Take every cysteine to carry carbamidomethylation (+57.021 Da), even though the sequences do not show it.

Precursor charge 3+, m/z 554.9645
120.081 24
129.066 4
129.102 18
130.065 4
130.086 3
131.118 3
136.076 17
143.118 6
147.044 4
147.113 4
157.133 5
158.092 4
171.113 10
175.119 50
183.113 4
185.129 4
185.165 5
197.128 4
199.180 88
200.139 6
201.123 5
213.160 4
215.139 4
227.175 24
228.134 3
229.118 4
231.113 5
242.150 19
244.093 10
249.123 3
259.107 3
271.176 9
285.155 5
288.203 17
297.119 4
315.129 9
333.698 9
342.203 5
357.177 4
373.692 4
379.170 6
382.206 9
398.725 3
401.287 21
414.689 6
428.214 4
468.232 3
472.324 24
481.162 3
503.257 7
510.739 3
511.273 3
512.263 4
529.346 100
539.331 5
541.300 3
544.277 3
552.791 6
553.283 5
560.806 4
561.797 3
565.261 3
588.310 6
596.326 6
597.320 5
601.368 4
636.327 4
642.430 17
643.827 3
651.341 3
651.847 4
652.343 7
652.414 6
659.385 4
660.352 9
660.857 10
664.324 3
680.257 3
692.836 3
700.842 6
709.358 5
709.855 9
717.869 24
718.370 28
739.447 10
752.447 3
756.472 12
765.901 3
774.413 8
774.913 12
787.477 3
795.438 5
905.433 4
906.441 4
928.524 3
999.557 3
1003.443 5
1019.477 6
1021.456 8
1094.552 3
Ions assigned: no assignments
Call: no peptide assigned
Measured neutral mass: 1661.872 Da

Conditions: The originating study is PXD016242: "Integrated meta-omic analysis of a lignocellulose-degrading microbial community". The sample: organism: SEM1b microbial consortium (Ruminiclostridium thermocellum, Coprothermobacter proteolyticus, Methanothermobacter thermautotrophicus and others); material: cells from culture; medium: spruce cellulose medium; time: 23 h. Peptides were generated by digestion with trypsin. Mass spectrometer Q Exactive, fragmentation HCD.